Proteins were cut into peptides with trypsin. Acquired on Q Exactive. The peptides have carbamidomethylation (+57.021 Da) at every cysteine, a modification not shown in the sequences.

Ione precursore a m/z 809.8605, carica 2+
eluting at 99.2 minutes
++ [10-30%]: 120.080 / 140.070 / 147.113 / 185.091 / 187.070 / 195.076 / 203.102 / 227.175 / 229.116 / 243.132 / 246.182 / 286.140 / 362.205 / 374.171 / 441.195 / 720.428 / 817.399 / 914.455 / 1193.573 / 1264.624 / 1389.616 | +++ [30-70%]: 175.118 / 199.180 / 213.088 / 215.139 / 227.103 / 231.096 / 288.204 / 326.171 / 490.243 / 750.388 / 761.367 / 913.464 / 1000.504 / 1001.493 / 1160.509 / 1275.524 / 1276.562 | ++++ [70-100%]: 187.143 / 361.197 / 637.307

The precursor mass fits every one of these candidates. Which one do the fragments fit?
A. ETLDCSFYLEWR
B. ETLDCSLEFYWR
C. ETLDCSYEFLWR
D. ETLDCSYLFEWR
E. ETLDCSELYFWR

Candidate D: ETLDCSYLFEWR.

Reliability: confident, 99%
Ions assigned: 120.080 imm F; 175.118 y1+; 187.143 int TL-CO; 203.102 a2+; 213.088 b2-H2O+; 215.139 int TL; 229.116 int LD; 231.096 b2+; 326.171 b3-H2O+; 361.197 y2+; 441.195 b4-H2O+; 490.243 y3+; 637.307 y4+; 750.388 y5+; 913.464 y6+; 1000.504 y7+; 1160.509 y8+; 1275.524 y9+